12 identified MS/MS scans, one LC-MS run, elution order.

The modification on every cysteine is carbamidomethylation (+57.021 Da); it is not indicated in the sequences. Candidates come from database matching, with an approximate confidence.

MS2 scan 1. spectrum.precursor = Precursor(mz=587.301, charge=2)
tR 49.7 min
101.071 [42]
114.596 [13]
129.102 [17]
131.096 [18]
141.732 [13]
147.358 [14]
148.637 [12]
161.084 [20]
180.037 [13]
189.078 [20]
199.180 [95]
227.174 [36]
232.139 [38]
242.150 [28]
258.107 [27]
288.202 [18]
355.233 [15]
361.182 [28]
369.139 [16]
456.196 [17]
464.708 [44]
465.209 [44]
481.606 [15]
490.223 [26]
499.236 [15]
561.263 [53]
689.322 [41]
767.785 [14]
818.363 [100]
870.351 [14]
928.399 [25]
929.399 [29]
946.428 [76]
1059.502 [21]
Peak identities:
  232.14 y2 +GR
  361.18 y3 +E
  490.22 y4 +E
  561.26 y5 +A
  689.32 y6 +Q
  818.36 y7 +E
  946.43 y8 +Q
  1059.50 y9 +L
  227.17 b2 +IL
  355.23 b3 +Q
  928.40 y8-H2O
  929.40 y8-NH3
  464.71 y8-H2O++
  199.18 a2
  242.15 internal LQ
  258.11 internal QE
  101.07 imm Q
  465.21 y8-H2O++ isotope
Proposed peptides:
  ILQEQAEEGR picked at isotope +1, 0.99

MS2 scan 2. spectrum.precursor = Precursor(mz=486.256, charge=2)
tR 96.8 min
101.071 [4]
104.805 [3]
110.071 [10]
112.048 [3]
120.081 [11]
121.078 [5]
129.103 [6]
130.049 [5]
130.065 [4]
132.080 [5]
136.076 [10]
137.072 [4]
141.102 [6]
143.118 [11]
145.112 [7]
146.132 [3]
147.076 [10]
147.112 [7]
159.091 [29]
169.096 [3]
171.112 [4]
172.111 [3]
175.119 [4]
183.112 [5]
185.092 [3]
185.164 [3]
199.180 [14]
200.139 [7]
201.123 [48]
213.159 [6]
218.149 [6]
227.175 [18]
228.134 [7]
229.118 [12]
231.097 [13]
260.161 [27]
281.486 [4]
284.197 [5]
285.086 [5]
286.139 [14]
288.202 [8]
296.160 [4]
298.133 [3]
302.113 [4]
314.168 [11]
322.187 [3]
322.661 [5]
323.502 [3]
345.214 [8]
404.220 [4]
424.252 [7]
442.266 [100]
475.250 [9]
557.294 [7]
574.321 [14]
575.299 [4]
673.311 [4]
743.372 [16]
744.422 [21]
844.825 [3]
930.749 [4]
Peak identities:
  147.11 y1 +K
  345.21 y3 +PT
  442.27 y4 +P
  557.29 y5 +D
  743.37 y6 +W
  228.13 b3 +GGI
  129.10 y1-H2O
  424.25 y4-H2O
  200.14 a3
  296.16 internal PPT
  159.09 imm W
Proposed peptides:
  GGIWDPPTK picked at isotope +1, 0.99

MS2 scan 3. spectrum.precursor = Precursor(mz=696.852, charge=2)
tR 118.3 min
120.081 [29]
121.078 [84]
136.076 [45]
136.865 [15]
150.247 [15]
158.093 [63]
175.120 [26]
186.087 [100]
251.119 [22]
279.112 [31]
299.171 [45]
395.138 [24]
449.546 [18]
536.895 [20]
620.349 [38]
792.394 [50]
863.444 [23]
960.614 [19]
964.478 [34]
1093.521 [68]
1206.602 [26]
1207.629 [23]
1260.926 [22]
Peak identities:
  175.12 y1 +R
  620.35 y5
  792.39 y7 +GD
  863.44 y8 +A
  964.48 y9 +T
  1093.52 y10 +E
  1206.60 y11 +I
  186.09 b2 +NA
  299.17 b3 +I
  158.09 a2
  120.08 imm F
Proposed peptides:
  NAIETAGDFGQIR picked at isotope +1, 0.99

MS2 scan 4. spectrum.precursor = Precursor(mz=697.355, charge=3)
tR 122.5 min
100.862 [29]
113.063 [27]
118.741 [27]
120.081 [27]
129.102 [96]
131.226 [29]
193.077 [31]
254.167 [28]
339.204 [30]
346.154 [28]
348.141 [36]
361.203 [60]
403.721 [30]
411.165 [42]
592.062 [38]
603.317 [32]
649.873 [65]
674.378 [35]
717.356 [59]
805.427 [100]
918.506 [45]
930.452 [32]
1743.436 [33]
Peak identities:
  674.38 y5
  805.43 y6 +M
  918.51 y7 +I
  930.45 y15++
  603.32 b5
  717.36 b6 +N
  129.10 y1-H2O
Proposed peptides:
  KTMEINPDNQIMEELRK picked at isotope +1, 0.90

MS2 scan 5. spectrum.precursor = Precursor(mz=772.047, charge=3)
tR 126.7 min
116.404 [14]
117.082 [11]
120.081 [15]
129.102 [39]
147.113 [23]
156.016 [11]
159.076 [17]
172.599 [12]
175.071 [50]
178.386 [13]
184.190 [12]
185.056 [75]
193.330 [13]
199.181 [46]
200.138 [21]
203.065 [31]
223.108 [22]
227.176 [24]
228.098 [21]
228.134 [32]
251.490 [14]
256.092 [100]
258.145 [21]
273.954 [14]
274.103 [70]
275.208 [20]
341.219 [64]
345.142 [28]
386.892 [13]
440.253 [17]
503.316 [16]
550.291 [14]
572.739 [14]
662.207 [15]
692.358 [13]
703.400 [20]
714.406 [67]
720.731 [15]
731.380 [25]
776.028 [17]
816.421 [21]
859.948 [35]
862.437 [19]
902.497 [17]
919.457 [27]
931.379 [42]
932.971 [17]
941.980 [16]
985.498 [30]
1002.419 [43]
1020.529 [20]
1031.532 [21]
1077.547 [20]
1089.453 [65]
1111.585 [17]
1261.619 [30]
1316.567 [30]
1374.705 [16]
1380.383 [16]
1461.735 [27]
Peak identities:
  147.11 y1 +K
  275.21 y2 +K
  503.32 y4 +DI
  703.40 y6 +AE
  902.50 y8 +AQ
  1031.53 y9 +E
  1261.62 y11 +TE
  1374.71 y12 +L
  1461.74 y13 +S
  731.38 y13++
  816.42 y15++ +GI
  859.95 y16++ +S
  1020.53 y19++ +ASY
  203.07 b2 +DS
  274.10 b3 +A
  345.14 b4 +A
  129.10 y1-H2O
  932.97 y17-NH3++
  185.06 b2-H2O
  256.09 b3-H2O
  175.07 a2
  159.08 internal SA
  258.15 internal SGI
Proposed peptides:
  DSAASYSGISLTEEAQAEDIKK picked at isotope +1, 0.99

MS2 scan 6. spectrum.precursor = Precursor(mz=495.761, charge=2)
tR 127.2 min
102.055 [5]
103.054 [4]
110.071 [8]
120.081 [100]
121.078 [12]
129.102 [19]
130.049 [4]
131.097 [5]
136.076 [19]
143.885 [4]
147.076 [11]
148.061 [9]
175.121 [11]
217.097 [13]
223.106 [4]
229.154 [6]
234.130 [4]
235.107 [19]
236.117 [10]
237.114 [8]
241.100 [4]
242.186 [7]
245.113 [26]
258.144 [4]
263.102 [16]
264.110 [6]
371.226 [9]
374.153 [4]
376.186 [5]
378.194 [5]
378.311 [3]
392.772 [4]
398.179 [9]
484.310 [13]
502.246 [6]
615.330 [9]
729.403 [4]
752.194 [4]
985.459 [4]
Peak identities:
  148.06 y1 +E
  245.11 y2 +P
  374.15 y3 +E
  502.25 y4 +K
  615.33 y5 +L
  263.10 b2 +FD
  376.19 b3 +L
  130.05 y1-H2O
  235.11 a2
  242.19 internal LK
  258.14 internal KE
  371.23 internal LKE
  484.31 internal LLKE
  102.06 imm E
  120.08 imm F
Proposed peptides:
  FDLLKEPE, 0.99

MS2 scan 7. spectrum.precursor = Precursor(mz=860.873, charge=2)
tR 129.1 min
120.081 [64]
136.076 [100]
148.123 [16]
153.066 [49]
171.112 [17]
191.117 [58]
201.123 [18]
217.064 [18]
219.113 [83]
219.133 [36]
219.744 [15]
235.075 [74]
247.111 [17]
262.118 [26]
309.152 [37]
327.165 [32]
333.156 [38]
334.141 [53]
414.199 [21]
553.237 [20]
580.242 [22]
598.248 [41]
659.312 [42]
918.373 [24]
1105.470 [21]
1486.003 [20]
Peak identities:
  219.13 y2 +VT
  219.11 b2 +AF
  333.16 b3 +N
  659.31 b6 +PTQ
  1105.47 b10
  201.12 y2-H2O
  598.25 y5-H2O
  191.12 a2
  217.06 internal SM(ox)-H2O
  235.08 internal SM(ox)
  247.11 internal M(ox)V
  262.12 internal FN
  309.15 internal PTQ-H2O
  327.17 internal PTQ
  334.14 internal SM(ox)V
  414.20 internal PTQS
  120.08 imm F
  136.08 imm Y
Proposed peptides:
  AFNPTQSEETYSM(ox)VT, 0.90

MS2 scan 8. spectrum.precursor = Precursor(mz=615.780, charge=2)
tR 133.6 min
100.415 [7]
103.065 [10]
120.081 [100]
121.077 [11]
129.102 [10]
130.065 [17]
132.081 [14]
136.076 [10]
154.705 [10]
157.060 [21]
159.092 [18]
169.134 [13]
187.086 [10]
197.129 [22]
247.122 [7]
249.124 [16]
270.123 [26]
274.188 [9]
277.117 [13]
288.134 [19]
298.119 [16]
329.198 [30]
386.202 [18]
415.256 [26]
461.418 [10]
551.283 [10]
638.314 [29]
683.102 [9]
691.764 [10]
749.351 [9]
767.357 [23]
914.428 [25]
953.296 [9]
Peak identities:
  551.28 y4
  638.31 y5 +S
  767.36 y6 +E
  914.43 y7 +F
  129.10 y1-H2O
  386.20 y3-H2O
  749.35 y6-H2O
  298.12 b2-H2O
  288.13 a2
  249.12 internal FE-CO
  277.12 internal FE
  120.08 imm F
  159.09 imm W
Proposed peptides:
  EWFESFQEK picked at isotope +1, 0.99

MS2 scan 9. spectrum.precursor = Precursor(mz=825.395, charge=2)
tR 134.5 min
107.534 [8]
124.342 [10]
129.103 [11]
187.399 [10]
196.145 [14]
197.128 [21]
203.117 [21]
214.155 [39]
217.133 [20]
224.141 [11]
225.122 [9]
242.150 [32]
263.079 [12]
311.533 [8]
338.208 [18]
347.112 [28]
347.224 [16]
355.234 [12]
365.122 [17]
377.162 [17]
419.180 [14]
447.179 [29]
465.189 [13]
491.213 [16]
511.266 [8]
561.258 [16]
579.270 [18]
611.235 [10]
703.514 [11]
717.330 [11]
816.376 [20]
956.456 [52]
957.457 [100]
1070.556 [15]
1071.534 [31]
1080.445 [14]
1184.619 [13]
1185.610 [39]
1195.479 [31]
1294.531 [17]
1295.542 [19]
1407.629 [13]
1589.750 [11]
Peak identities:
  377.16 y3 +DDK
  491.21 y4 +N
  1080.45 y9
  1195.48 y10 +D
  1294.53 y11 +V
  1407.63 y12 +I
  242.15 b2 +QL
  355.23 b3 +I
  129.10 y1-H2O
  717.33 y6-H2O
  224.14 b2-H2O
  225.12 b2-NH3
  338.21 b3-NH3
  214.16 a2
  816.38 precursor-NH3++
  1295.54 y11 isotope
Proposed peptides:
  QLIVDSEEMLNDDK picked at isotope +1, 0.90

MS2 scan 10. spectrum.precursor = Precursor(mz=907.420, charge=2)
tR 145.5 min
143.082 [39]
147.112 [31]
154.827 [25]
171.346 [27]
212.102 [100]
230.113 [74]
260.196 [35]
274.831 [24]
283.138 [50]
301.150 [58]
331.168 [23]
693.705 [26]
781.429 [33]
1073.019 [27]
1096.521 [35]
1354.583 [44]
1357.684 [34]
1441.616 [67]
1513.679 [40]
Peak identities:
  147.11 y1 +K
  260.20 y2 +L
  781.43 y6
  1096.52 y9 +DAE
  230.11 b3 +ASA
  301.15 b4 +A
  212.10 b3-H2O
  283.14 b4-H2O
  143.08 internal AA
Proposed peptides:
  ASAAASEEDAETWSFLK picked at isotope +1, 0.90

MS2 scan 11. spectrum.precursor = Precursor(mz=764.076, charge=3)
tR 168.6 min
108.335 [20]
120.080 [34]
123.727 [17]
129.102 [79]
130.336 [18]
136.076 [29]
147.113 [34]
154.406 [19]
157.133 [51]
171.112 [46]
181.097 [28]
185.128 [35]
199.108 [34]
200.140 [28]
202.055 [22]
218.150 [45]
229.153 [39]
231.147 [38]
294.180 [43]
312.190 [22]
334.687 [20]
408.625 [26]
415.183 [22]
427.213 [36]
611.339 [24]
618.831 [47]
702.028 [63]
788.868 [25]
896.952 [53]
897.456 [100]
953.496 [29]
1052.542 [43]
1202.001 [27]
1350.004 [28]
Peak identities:
  147.11 y1 +K
  218.15 y2 +A
  618.83 y11++
  896.95 y17++
  953.50 y18++ +L
  702.03 y20+++ +PT
  185.13 b2 +LA
  611.34 b6
  129.10 y1-H2O
  200.14 y2-H2O
  157.13 a2
  294.18 internal PTL-H2O
  312.19 internal PTL
  120.08 imm F
  897.46 y17++ isotope
Proposed peptides:
  LAPTLDALAADFKDDSDVVIAK picked at isotope +2, 0.90

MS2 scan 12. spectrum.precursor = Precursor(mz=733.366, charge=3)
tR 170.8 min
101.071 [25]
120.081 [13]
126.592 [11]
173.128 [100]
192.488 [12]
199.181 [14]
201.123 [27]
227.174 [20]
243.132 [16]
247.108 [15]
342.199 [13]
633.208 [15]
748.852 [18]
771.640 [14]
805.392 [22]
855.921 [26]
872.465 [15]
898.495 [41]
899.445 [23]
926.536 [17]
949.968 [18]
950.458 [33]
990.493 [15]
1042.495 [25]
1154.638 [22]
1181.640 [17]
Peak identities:
  748.85 y12++
  805.39 y13++ +I
  855.92 y14++ +T
  899.45 y15++ +S
  949.97 y16++ +T
  1042.50 y19++ +GGA
  120.08 imm F
Proposed peptides:
  LGGATSTIMCDLLAFEADRR picked at isotope +1, 0.90

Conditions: Taxonomy: Physcomitrium patens. The sample: material: protonema; treatment: high light; time: 1 h; mixed genotypes: wild type background (plastid roGFP2 sensor line) and gr1 knockout. The protease here was trypsin. Measured on Q Exactive (HCD).